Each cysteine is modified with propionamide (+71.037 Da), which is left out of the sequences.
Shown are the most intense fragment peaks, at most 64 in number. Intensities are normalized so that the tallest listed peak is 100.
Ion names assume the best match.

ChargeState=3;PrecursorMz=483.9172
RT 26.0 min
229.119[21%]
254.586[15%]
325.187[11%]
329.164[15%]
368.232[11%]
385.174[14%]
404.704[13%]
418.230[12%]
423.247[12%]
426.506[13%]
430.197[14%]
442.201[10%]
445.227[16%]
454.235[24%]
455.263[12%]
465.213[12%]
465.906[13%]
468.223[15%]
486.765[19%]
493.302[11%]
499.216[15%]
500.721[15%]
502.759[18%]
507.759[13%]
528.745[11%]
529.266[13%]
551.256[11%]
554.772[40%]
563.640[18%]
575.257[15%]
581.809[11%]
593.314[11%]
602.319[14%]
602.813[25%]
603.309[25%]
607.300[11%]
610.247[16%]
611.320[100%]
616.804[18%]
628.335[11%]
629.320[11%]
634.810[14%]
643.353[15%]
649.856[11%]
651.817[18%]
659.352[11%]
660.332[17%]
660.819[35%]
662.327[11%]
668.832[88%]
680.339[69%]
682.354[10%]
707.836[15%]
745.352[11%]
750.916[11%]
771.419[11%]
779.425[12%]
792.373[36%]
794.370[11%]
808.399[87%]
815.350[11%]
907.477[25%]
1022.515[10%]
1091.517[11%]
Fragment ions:
| m/z | ion |
|---|---|
| 229.119 | b2 |
| 404.704 | y7^2+ |
| 430.197 | internal DLSN |
| 445.227 | y8-H2O^2+ |
| 454.235 | y8^2+ |
| 465.213 | y4 |
| 554.772 | y10^2+ |
| 593.314 | y5 |
| 602.319 | y11-H2O^2+ |
| 602.813 | y11-NH3^2+ |
| 611.320 | y11^2+ |
| 662.327 | y6-H2O |
| 668.832 | y12^2+ |
| 680.339 | y6 |
| 808.399 | y7 |
| 907.477 | y8 |
| 1091.517 | y10-NH3 |
Leading candidate: LDLSNVQSKCGSK
Assignment confidence: secure
Lower-ranked matches: -
Modified residues: only the fixed ones
Precursor mass error: +0.3 ppm
Backbone bonds with an ion: 8 of 12
From protein: Microtubule-associated protein tau (MAPT, P10636)
Organism: Homo sapiens
Order not shown by the fragments: S4-N5, C10-K13

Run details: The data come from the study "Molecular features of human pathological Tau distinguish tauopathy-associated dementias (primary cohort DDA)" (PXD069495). Sample organism: Homo sapiens. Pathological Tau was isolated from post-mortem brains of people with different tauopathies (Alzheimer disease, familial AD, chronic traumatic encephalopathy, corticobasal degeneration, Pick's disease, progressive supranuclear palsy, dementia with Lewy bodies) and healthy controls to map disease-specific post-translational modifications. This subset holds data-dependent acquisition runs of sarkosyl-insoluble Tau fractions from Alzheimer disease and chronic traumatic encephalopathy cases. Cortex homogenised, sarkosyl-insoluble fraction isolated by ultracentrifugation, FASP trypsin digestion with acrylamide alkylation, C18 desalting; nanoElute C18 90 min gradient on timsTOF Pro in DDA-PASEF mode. Sample details: material: cerebral cortex; clinical group: Alzheimer disease; extract: sarkosyl-insoluble fraction. Proteins were cut into peptides with trypsin. Measurements were performed with timsTOF Pro as the instrument.